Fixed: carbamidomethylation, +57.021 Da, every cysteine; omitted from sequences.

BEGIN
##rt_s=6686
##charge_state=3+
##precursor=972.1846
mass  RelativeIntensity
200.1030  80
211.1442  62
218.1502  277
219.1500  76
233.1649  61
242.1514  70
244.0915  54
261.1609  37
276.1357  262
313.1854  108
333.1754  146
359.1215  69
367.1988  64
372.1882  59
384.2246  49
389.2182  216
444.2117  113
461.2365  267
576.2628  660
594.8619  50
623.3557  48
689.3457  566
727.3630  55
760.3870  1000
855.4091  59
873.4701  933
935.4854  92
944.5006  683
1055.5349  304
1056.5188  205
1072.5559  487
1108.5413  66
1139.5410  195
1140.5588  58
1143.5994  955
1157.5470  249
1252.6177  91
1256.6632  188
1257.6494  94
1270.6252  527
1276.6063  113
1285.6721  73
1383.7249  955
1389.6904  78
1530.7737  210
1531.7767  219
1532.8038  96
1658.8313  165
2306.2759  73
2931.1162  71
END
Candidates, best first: {"VFGEQTVHSATLLFQLAQALALDQDAK": 0.99}
Elemental formula: C131H208N34O41; Calculated mass: 2913.5236 Da; Precursor mass error: +2.9 ppm; Explained intensity: 90%; Cleavages seen: 16 of 26; Protein: Clustered mitochondria protein homolog (CLU1, A0A8S8ZTN5); Position in protein: 1055-1081; Taxon: Sordaria macrospora; Precursor neutral mass: 2913.532 Da; Residues the ladder does not order: V1-A10, A26-K27
Fragment annotation: 218.1502 y2; 333.1754 y3; 461.2365 y4; 576.2628 y5; 689.3457 y6; 760.3870 y7; 873.4701 y8; 944.5006 y9; 1072.5559 y10; 1143.5994 y11; 1256.6632 y12; 1056.5188 b10; 1157.5470 b11; 1270.6252 b12; 1383.7249 b13; 1530.7737 b14; 1658.8313 b15; 444.2117 y4-NH3; 372.1882 y7-NH3++; 1055.5349 y10-NH3; 1139.5410 b11-H2O; 1252.6177 b12-H2O; 219.1500 a2; 200.1030 int. AQ; 233.1649 int. LF-CO; 242.1514 int. QL; 244.0915 int. DQ; 261.1609 int. LF; 276.1357 int. FQ; 313.1854 int. QLA; 359.1215 int. DQD; 384.2246 int. LAQA; 389.2182 int. LFQ; 1531.7767 b14 M+1

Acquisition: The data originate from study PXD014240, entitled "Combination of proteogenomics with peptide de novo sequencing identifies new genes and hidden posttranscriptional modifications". In terms of species, the sample is from Sordaria macrospora. The sample: strain: R19027 (wild type); genotype: wild type; genome: PRJNA391581; material: mycelium; time: 7 days; medium: BMM liquid medium; method: trypsin digestion, pH 8. Enzymatic digestion was performed using trypsin.